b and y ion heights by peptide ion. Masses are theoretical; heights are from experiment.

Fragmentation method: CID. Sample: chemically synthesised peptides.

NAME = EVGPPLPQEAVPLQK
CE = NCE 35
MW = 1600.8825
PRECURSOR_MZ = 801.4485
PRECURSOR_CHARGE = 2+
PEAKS
275.171 (2%) "y2"
286.140 (1%) "b3"
383.193 (1%) "b4"
388.255 (1%) "y3"
456.761 (1%) "y8^2"
480.245 (1%) "b5"
485.308 (83%) "y4"
505.287 (1%) "y9^2"
584.377 (6%) "y5"
593.329 (15%) "b6"
610.356 (1%) "y11^2"
655.414 (4%) "y6"
658.882 (42%) "y12^2"
687.393 (58%) "y13^2"
690.382 (1%) "b7"
736.927 (1%) "y14^2"
784.456 (3%) "y7"
818.441 (1%) "b8"
912.515 (1%) "y8"
947.483 (2%) "b9"
1009.568 (100%) "y9"
1018.520 (3%) "b10"
1117.589 (50%) "b11"
1122.652 (1%) "y10"
1214.642 (1%) "b12"
1219.704 (5%) "y11"
1316.757 (1%) "y12"
1327.726 (2%) "b13"
1373.779 (1%) "y13"
1455.784 (3%) "b14"

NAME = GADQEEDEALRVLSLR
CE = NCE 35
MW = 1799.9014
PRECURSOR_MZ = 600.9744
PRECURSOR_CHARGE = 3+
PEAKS
175.119 (1%) "y1"
188.121 (1%) "y3^2"
244.093 (16%) "b3"
288.203 (2%) "y2"
294.197 (1%) "y5^2"
372.151 (16%) "b4"
372.248 (16%) "y6^2"
375.235 (10%) "y3"
428.790 (10%) "y7^2"
464.309 (15%) "y8^2"
488.319 (12%) "y4"
501.194 (9%) "b5"
528.830 (13%) "y9^2"
586.343 (35%) "y10^2"
587.388 (11%) "y5"
607.768 (5%) "b11^2"
630.237 (3%) "b6"
650.865 (100%) "y11^2"
657.302 (10%) "b12^2"
713.844 (9%) "b13^2"
715.386 (78%) "y12^2"
743.489 (2%) "y6"
745.263 (3%) "b7"
757.360 (4%) "b14^2"
779.415 (24%) "y13^2"
813.902 (1%) "b15^2"
836.929 (79%) "y14^2"
856.573 (1%) "y7"
872.447 (1%) "y15^2"
874.306 (2%) "b8"
927.610 (1%) "y8"
945.343 (1%) "b9"
1056.652 (1%) "y9"
1058.427 (2%) "b10"
1171.679 (1%) "y10"
1214.528 (1%) "b11"
1313.597 (1%) "b12"
1513.713 (1%) "b14"

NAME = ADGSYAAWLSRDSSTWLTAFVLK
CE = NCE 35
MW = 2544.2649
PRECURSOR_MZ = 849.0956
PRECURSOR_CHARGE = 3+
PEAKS
244.093 (3%) "b3"
260.197 (4%) "y2"
289.189 (5%) "y5^2"
331.125 (6%) "b4"
339.713 (5%) "y6^2"
359.265 (10%) "y3"
396.255 (9%) "y7^2"
489.295 (11%) "y8^2"
494.188 (11%) "b5"
506.334 (16%) "y4"
565.225 (10%) "b6"
577.371 (29%) "y5"
583.334 (9%) "y10^2"
636.262 (21%) "b7"
647.297 (17%) "b12^2"
678.419 (68%) "y6"
684.364 (29%) "y12^2"
734.329 (45%) "b14^2"
762.414 (74%) "y13^2"
784.852 (56%) "b15^2"
791.503 (74%) "y7"
805.930 (100%) "y14^2"
822.342 (59%) "b8"
862.473 (38%) "y15^2"
877.892 (28%) "b16^2"
934.434 (65%) "b17^2"
935.426 (46%) "b9"
955.512 (66%) "y16^2"
977.582 (45%) "y8"
984.958 (44%) "b18^2"
991.031 (38%) "y17^2"
1020.477 (33%) "b19^2"
1022.458 (27%) "b10"
1026.549 (60%) "y18^2"
1078.630 (55%) "y9"
1094.011 (31%) "b20^2"
1108.081 (41%) "y19^2"
1143.545 (27%) "b21^2"
1151.597 (41%) "y20^2"
1165.662 (24%) "y10"
1178.559 (11%) "b11"
1180.108 (28%) "y21^2"
1200.087 (33%) "b22^2"
1237.621 (10%) "y22^2"
1252.694 (15%) "y11"
1293.586 (5%) "b12"
1367.721 (7%) "y12"
1380.618 (9%) "b13"
1467.650 (4%) "b14"
1523.822 (1%) "y13"
1568.698 (4%) "b15"
1610.854 (1%) "y14"
1867.861 (1%) "b17"

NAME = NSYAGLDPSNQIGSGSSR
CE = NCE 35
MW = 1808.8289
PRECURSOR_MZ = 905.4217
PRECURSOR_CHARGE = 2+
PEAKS
262.151 (1%) "y2"
349.183 (1%) "y3"
365.146 (9%) "b3"
406.204 (4%) "y4"
436.183 (5%) "b4"
453.225 (1%) "y9^2"
493.204 (5%) "b5"
493.237 (5%) "y5"
545.268 (2%) "y11^2"
550.258 (27%) "y6"
602.781 (1%) "y12^2"
606.288 (8%) "b6"
659.323 (1%) "y13^2"
663.342 (10%) "y7"
687.834 (3%) "y14^2"
721.315 (30%) "b7"
723.353 (11%) "y15^2"
791.401 (6%) "y8"
804.884 (15%) "y16^2"
818.368 (1%) "b8"
848.400 (3%) "y17^2"
905.400 (1%) "b9"
905.444 (1%) "y9"
992.476 (3%) "y10"
1019.443 (3%) "b10"
1089.528 (100%) "y11"
1147.501 (5%) "b11"
1204.555 (46%) "y12"
1260.585 (14%) "b12"
1317.607 (7%) "b13"
1317.639 (7%) "y13"
1374.661 (19%) "y14"
1404.639 (2%) "b14"
1445.698 (8%) "y15"
1461.661 (1%) "b15"
1548.693 (1%) "b16"
1608.761 (1%) "y16"
1635.724 (1%) "b17"

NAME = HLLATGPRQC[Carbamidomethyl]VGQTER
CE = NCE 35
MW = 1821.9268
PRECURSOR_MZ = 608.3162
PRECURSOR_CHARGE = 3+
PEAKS
175.119 (1%) "y1"
203.108 (1%) "y3^2"
218.139 (1%) "b4^2"
251.150 (11%) "b2"
267.138 (1%) "y4^2"
295.648 (1%) "y5^2"
304.162 (1%) "y2"
345.182 (1%) "y6^2"
364.234 (1%) "b3"
405.209 (1%) "y3"
423.751 (1%) "b8^2"
435.271 (1%) "b4"
487.780 (1%) "b9^2"
489.227 (1%) "y8^2"
533.268 (1%) "y4"
536.319 (1%) "b5"
567.278 (1%) "y9^2"
567.795 (1%) "b10^2"
590.289 (1%) "y5"
593.341 (1%) "b6"
615.804 (1%) "y10^2"
617.330 (1%) "b11^2"
644.315 (4%) "y11^2"
645.840 (1%) "b12^2"
689.358 (1%) "y6"
690.393 (1%) "b7"
694.839 (7%) "y12^2"
709.870 (1%) "b13^2"
730.357 (21%) "y13^2"
760.394 (1%) "b14^2"
786.899 (100%) "y14^2"
824.915 (2%) "b15^2"
843.441 (26%) "y15^2"
846.494 (1%) "b8"
849.388 (1%) "y7"
974.553 (1%) "b9"
977.447 (1%) "y8"
1233.652 (1%) "b11"
1287.622 (1%) "y11"
1290.674 (1%) "b12"

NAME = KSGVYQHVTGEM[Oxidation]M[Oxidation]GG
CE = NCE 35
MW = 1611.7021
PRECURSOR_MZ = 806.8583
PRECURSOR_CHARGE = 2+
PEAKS
280.096 (6%) "y3"
372.224 (5%) "b4"
427.132 (23%) "y4"
450.240 (1%) "b8^2"
529.275 (1%) "b10^2"
535.287 (15%) "b5"
556.174 (2%) "y5"
593.796 (5%) "b11^2"
613.196 (28%) "y6"
621.250 (3%) "y11^2"
663.346 (31%) "b6"
667.314 (23%) "b12^2"
670.784 (1%) "y12^2"
714.243 (72%) "y7"
740.832 (28%) "b13^2"
742.811 (50%) "y14^2"
769.342 (23%) "b14^2"
800.405 (13%) "b7"
813.312 (4%) "y8"
899.473 (100%) "b8"
950.371 (42%) "y9"
1000.521 (61%) "b9"
1057.542 (6%) "b10"
1078.429 (9%) "y10"
1186.585 (38%) "b11"
1241.493 (16%) "y11"
1333.620 (10%) "b12"
1340.561 (2%) "y12"
1397.582 (7%) "y13"
1484.615 (7%) "y14"

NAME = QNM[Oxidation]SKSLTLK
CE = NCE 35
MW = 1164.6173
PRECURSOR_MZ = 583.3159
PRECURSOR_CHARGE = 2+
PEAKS
243.109 (6%) "b2"
260.197 (23%) "y2"
281.184 (2%) "y5^2"
303.139 (1%) "b5^2"
345.231 (2%) "y6^2"
361.245 (100%) "y3"
390.144 (1%) "b3"
403.197 (5%) "b7^2"
453.721 (16%) "b8^2"
462.265 (4%) "y8^2"
474.329 (47%) "y4"
477.176 (6%) "b4"
510.263 (56%) "b9^2"
519.287 (15%) "y9^2"
561.361 (46%) "y5"
605.271 (1%) "b5"
689.456 (2%) "y6"
692.303 (2%) "b6"
776.488 (2%) "y7"
906.435 (17%) "b8"
923.523 (4%) "y8"
1019.519 (29%) "b9"
1037.566 (8%) "y9"